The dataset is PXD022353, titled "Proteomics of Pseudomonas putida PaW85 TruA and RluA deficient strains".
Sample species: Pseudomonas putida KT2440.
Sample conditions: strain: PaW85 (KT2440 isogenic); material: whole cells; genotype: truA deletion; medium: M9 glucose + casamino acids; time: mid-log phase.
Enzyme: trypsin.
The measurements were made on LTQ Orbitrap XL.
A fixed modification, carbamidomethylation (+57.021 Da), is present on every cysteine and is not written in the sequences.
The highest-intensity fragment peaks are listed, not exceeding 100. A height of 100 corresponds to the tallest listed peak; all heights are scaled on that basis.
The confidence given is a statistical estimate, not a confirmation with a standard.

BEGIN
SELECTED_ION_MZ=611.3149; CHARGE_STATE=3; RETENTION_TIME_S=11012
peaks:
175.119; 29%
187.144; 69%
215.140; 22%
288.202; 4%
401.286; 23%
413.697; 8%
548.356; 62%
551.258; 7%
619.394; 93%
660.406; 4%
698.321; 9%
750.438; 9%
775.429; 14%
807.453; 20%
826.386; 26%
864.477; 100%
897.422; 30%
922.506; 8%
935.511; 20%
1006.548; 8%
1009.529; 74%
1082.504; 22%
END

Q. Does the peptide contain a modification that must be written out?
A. None to report.

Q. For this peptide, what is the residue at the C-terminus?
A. It is arginine (R).

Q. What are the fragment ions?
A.
mz,ion
175.12,y1 +R
288.20,y2 +I
401.29,y3 +L
548.36,y4 +F
619.39,y5 +A
750.44,y6 +M
807.45,y7 +G
864.48,y8 +G
935.51,y9 +A
1006.55,y10 +A
551.26,b5
698.32,b6 +F
826.39,b7 +Q
413.70,b7^2
897.42,b8 +A
1082.50,b11 +AGG

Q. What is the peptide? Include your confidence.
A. ADINHFQAAGGMAFLIR 99%

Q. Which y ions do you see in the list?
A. y1, y2, y3, y4, y5, y6, y7, y8, y9 and y10.